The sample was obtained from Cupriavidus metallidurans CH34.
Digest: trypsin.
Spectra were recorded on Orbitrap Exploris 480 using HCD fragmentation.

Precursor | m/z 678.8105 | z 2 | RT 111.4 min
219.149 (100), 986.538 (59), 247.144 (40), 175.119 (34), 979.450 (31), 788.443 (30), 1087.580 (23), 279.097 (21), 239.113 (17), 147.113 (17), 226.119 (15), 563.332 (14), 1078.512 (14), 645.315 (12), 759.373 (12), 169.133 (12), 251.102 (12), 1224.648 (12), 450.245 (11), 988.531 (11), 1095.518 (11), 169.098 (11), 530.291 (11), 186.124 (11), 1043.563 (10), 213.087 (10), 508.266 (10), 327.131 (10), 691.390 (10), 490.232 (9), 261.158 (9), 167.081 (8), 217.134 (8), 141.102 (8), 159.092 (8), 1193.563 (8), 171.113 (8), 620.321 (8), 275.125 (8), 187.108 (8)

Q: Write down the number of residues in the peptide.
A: Length: 10 residues.

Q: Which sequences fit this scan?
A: YDVGYNHFWR (secure, 99%)

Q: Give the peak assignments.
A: imm W at 159.092 | y1 at 175.119 | a2 at 251.102 | b2 at 279.097 | y7²⁺ at 490.232 | y3 at 508.266 | y4 at 645.315 | y5 at 759.373 | y7 at 979.450 | y8 at 1078.512 | y9 at 1193.563

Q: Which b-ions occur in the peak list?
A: b2.

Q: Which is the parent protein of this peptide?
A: Pyruvate dehydrogenase E1 component (aceE, Q1LP44), residues 124 to 133.

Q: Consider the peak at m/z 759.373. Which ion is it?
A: The signal at m/z 759.373 is annotated y5: the last 5 residues (NHFWR), charge 1+.